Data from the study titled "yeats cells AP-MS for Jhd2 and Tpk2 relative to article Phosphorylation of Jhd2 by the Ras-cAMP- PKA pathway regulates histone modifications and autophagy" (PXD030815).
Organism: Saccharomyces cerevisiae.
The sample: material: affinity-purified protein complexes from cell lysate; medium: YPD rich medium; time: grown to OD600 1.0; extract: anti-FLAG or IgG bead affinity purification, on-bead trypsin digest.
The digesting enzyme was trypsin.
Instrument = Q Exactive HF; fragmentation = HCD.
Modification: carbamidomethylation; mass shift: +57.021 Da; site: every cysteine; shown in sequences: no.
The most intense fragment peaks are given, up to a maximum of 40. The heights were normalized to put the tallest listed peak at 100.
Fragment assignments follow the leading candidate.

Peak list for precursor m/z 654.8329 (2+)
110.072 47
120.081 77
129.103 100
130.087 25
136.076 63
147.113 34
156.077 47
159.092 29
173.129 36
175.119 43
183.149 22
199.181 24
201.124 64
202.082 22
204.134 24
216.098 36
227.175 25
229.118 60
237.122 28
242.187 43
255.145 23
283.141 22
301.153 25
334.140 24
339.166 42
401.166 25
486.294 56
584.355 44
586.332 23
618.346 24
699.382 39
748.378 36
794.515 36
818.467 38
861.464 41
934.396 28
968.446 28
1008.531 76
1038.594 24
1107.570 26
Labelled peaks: [(175.119, "y1"), (584.355, "y5"), (699.382, "y6"), (334.140, "b3"), (120.081, "imm(F)"), (136.076, "imm(Y)")]
Best match: AFDYLDAPIQR
How sure: leaning, 75%